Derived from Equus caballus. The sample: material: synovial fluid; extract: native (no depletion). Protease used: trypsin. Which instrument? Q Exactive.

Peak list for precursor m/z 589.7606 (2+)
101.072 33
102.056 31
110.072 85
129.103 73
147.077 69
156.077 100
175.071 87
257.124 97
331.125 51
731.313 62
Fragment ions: y1 +H (156.077), y2 +T (257.124), y6 (731.313), b2 +SS (175.071), b4-H2O (331.125), a2 (147.077), imm(Q) (101.072), imm(H) (110.072)
Leading candidate: SSSSVSC[Carbamidomethyl]QVTH (confidence 90%)
PTMs: carbamidomethylation on C7; Theoretical neutral mass: 1177.5034 Da; Error: +2.8 ppm; Explained intensity: 85%; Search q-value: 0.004; Species: Equus caballus; Peptide ends: one end was not made by the enzyme; Residues the ladder does not order: S3-V5, S6-V9